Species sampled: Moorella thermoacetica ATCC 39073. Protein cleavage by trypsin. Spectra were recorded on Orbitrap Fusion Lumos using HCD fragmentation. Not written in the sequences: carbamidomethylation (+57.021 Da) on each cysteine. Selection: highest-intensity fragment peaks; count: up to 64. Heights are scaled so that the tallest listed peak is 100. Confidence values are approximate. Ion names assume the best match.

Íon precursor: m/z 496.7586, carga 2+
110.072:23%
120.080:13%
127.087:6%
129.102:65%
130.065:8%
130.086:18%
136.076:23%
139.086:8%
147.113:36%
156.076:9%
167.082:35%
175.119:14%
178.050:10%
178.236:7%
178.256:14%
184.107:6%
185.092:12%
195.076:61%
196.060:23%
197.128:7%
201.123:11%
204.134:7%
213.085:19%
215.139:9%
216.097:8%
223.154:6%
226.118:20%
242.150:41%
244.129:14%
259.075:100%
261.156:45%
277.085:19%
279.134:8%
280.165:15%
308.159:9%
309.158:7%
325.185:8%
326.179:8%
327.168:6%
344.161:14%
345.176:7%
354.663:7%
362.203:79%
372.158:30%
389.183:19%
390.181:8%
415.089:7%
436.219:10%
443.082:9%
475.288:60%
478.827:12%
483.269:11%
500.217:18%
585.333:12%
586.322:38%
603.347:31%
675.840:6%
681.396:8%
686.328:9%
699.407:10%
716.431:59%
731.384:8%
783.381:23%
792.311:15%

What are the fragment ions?
- y1 +K, 147.113
- y2 +N, 261.156
- y3 +T, 362.203
- y4 +I, 475.288
- y5 +Q, 603.347
- y6 +L, 716.431
- b2 +EM(+15.99), 277.085
- y1-H2O, 129.102
- y1-NH3, 130.086
- y2-NH3, 244.129
- y3-NH3, 345.176
- y5-H2O, 585.333
- y5-NH3, 586.322
- y6-NH3, 699.407
- b2-CH4SO, 213.085
- b2-H2O, 259.075
- b3-H2O, 372.158
- b4-H2O, 500.217
- internal-IT-H2O, 197.128
- internal-IT, 215.139
- internal-TN, 216.097
- internal-LQ, 242.150
- internal-M(+15.99)LQ, 389.183

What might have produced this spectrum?
EM(+15.99)LQITNK
Match probability: 99%

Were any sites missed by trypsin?
Zero missed sites.

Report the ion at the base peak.
m/z 259.075 is b2-H2O: the first 2 residues (EM), charge 1+ after loss of water.